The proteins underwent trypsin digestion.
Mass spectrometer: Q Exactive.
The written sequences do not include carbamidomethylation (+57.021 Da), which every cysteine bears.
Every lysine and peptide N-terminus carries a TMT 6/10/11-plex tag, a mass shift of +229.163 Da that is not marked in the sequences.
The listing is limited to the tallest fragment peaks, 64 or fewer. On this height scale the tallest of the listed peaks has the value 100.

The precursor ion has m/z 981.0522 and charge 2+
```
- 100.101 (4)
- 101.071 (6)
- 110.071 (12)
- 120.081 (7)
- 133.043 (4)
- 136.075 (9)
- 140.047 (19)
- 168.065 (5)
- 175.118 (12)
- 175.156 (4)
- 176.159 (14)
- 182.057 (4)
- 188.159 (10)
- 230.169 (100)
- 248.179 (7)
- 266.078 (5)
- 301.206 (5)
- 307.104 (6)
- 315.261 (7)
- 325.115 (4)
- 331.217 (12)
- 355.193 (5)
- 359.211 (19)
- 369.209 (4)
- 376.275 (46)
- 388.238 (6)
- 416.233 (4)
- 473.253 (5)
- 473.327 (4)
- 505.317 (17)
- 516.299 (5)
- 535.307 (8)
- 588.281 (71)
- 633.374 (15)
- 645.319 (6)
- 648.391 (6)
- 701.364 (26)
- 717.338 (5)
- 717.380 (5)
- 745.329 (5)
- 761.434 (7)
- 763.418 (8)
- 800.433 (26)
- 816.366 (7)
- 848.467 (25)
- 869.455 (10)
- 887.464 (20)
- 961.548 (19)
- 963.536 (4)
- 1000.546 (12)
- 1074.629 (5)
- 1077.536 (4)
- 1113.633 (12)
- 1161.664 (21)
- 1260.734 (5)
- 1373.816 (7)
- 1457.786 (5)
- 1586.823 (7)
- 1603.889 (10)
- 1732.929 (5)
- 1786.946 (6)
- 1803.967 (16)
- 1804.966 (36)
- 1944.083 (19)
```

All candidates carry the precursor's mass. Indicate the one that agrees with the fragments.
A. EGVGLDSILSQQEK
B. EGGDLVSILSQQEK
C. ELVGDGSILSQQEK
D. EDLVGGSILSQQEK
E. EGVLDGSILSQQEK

Result: B, EGGDLVSILSQQEK. Matching the b and y ions to the spectrum gives 14 for A, 19 for B, 13 for C, 13 for D and 14 for E.

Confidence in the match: confident
Marked peaks: 101.071 imm Q; 230.169 whole tag; 331.217 a1; 359.211 b1; 376.275 y1; 388.238 a2; 416.233 b2; 473.253 b3; 505.317 y2; 588.281 b4; 633.374 y3; 701.364 b5; 761.434 y4; 800.433 b6; 848.467 y5; 869.455 b7-18; 887.464 b7; 961.548 y6; 1000.546 b8; 1074.629 y7; 1113.633 b9; 1161.664 y8; 1260.734 y9; 1373.816 y10